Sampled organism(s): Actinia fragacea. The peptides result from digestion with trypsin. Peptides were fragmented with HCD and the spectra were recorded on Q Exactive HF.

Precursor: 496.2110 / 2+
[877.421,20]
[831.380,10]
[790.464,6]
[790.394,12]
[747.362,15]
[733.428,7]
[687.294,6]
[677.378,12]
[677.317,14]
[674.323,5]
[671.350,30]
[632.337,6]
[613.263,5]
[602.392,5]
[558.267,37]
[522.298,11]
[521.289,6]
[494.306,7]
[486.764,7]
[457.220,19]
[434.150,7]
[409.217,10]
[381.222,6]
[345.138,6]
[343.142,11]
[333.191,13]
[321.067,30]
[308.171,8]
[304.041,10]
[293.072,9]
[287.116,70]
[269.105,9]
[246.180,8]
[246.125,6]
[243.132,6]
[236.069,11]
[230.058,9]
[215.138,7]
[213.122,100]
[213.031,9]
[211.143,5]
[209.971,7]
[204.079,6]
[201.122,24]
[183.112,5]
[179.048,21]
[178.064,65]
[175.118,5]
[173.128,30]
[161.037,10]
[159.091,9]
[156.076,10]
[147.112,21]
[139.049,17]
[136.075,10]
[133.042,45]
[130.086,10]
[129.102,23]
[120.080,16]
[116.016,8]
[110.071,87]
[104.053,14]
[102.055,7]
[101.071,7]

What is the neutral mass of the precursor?
That works out to 990.407 Da: (m/z − 1.00728) × 2.

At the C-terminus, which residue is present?
The residue is methionine (M).

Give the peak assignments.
{"104.053": "Imm-M", "110.071": "Imm-H", "133.042": "a1", "269.105": "y2-H2O", "287.116": "y2", "293.072": "a2", "308.171": "int(GLH)", "321.067": "b2", "409.217": "int(TGLH)", "434.150": "b3", "457.220": "y4", "558.267": "y5", "671.350": "y6", "687.294": "b6-H2O", "831.380": "y7"}

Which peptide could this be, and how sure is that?
C[Carbamidomethyl]C[Carbamidomethyl]LTGLHM (very strong)